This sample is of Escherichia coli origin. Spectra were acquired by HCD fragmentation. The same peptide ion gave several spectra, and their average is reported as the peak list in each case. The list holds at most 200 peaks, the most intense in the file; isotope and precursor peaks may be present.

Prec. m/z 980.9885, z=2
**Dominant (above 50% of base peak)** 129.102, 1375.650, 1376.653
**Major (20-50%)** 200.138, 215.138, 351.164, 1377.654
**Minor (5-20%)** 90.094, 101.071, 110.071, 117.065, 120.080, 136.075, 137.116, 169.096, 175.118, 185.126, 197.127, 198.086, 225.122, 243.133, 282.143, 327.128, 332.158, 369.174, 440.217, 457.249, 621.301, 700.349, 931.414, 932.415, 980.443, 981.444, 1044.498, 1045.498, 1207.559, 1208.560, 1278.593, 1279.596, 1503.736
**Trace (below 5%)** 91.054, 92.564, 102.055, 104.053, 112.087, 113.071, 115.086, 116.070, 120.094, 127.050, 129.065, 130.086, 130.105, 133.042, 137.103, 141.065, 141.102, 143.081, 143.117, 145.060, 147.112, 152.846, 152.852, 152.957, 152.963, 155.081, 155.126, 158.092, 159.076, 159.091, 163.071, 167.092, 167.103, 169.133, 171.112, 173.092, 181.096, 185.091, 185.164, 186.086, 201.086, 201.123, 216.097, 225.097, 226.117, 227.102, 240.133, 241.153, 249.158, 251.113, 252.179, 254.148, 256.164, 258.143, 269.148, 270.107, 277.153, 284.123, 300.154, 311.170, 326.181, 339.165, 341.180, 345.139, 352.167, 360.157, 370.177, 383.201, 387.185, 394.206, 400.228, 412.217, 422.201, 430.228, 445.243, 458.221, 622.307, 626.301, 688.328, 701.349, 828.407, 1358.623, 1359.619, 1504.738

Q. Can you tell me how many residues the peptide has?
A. The peptide has 18 residues.

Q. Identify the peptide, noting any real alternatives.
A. EIGSAKPAYICQGWGPQR
Reliability: very strong
Lower-ranked matches: -

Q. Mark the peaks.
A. 175.118 -> y_1, 400.228 -> y_3, 457.249 -> y_4, 700.349 -> y_6, 828.407 -> y_7, 931.414 -> y_8, 1044.498 -> y_9, 1207.559 -> y_10, 1278.593 -> y_11, 1375.650 -> y_12, 688.328 -> y_12^2, 1503.736 -> y_13, 243.133 -> b_2, 300.154 -> b_3, 387.185 -> b_4, 458.221 -> b_5, 158.092 -> y_1-NH3, 383.201 -> y_3-NH3, 626.301 -> y_5-NH3, 1358.623 -> y_12-NH3, 225.122 -> b_2-H2O, 282.143 -> b_3-H2O, 369.174 -> b_4-H2O, 102.055 -> a_1, 215.138 -> a_2, 430.228 -> a_5, 198.086 -> internal GSA-H2O, 216.097 -> internal GSA, 240.133 -> internal IGS-H2O, 258.143 -> internal IGS, 332.158 -> internal PAY, 445.243 -> internal PAYI, 101.071 -> immonium Q, 112.087 -> immonium R-NH3, 136.075 -> immonium Y, 159.091 -> immonium W, 370.177 -> b_4-H2O 13C, 701.349 -> y_6 13C, 932.415 -> y_8 13C, 1045.498 -> y_9 13C, 1208.560 -> y_10 13C, 1279.596 -> y_11 13C, 1359.619 -> y_12-NH3 13C, 1376.653 -> y_12 13C, 1377.654 -> y_12 13C2, 1504.738 -> y_13 13C